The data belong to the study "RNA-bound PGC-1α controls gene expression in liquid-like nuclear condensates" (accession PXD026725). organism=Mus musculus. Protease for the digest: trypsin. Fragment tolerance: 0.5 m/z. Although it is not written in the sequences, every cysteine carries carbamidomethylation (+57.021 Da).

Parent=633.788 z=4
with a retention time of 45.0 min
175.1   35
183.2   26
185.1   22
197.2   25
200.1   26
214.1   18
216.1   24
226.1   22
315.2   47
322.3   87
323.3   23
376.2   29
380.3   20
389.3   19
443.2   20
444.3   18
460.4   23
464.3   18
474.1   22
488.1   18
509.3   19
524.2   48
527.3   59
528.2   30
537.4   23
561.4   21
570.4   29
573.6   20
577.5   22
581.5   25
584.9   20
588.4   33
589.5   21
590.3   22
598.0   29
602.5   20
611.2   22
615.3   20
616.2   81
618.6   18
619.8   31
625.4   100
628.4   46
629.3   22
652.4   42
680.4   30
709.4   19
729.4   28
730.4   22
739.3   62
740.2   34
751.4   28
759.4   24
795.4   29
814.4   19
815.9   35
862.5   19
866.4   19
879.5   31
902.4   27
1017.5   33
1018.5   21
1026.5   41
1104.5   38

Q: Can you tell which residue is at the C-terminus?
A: R (arginine).

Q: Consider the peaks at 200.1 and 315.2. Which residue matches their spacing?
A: Observed 115.1, residue mass 115.0, matched to aspartate (D).

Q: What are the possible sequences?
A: AKDPDPPGKDFSPYDYSQSDFR (confident, 99%)

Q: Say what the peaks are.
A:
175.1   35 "y1"
183.2   26 "b2-NH3"
185.1   22 "?"
197.2   25 "?"
200.1   26 "b2"
214.1   18 "?"
216.1   24 "?"
226.1   22 "?"
315.2   47 "b3"
322.3   87 "y2"
323.3   23 "?"
376.2   29 "?"
380.3   20 "?"
389.3   19 "?"
443.2   20 "?"
444.3   18 "?"
460.4   23 "?"
464.3   18 "?"
474.1   22 "?"
488.1   18 "?"
509.3   19 "b5-H2O or y8^2"
524.2   48 "y4"
527.3   59 "b5"
528.2   30 "?"
537.4   23 "?"
561.4   21 "?"
570.4   29 "?"
573.6   20 "?"
577.5   22 "?"
581.5   25 "?"
584.9   20 "b11^2"
588.4   33 "?"
589.5   21 "?"
590.3   22 "?"
598.0   29 "?"
602.5   20 "?"
611.2   22 "?"
615.3   20 "?"
616.2   81 "?"
618.6   18 "?"
619.8   31 "?"
625.4   100 "?"
628.4   46 "b12^2"
629.3   22 "?"
652.4   42 "y5"
680.4   30 "?"
709.4   19 "?"
729.4   28 "?"
730.4   22 "?"
739.3   62 "y6"
740.2   34 "y6+i"
751.4   28 "?"
759.4   24 "?"
795.4   29 "?"
814.4   19 "?"
815.9   35 "b15^2"
862.5   19 "?"
866.4   19 "?"
879.5   31 "?"
902.4   27 "y7"
1017.5   33 "y8"
1018.5   21 "y8+i"
1026.5   41 "?"
1104.5   38 "?"

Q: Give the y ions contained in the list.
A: y1, y2, y4, y5, y6, y7 and y8.

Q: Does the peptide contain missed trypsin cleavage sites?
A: After K2 and K9; 2 in total.